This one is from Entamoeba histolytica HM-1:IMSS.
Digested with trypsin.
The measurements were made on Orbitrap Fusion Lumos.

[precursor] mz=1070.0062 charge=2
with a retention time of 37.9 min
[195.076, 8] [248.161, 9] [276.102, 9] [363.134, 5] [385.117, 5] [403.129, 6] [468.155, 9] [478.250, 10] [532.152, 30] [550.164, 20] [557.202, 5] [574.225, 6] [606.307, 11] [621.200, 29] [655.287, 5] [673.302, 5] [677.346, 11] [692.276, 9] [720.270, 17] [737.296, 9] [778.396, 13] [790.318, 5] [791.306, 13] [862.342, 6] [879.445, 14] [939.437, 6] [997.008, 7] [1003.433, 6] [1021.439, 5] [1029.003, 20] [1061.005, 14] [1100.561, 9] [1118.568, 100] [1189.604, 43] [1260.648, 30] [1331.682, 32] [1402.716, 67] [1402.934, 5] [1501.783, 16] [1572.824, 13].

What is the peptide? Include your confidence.
QM(+15.99)GSM(+15.99)AVAAAAPAATTAQTETK (99%)

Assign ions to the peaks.
248.16 (y2), 478.25 (y4), 606.31 (y5), 677.35 (y6), 778.40 (y7), 879.45 (y8), 1118.57 (y11), 1189.60 (y12), 1260.65 (y13), 1331.68 (y14), 1402.72 (y15), 1501.78 (y16), 1572.82 (y17), 276.10 (b2), 737.30 (b7), 1021.44 (b11), 1100.56 (y11-H2O), 403.13 (b4-NH3), 550.16 (b5-NH3), 574.23 (b6-CH4SO), 621.20 (b6-NH3), 673.30 (b7-CH4SO), 720.27 (b7-NH3), 790.32 (b8-H2O), 791.31 (b8-NH3), 862.34 (b9-NH3), 1003.43 (b11-H2O), 1061.01 (precursor-H2O 2+), 363.13 (int. GSM(+15.99)A)

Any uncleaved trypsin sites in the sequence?
None present.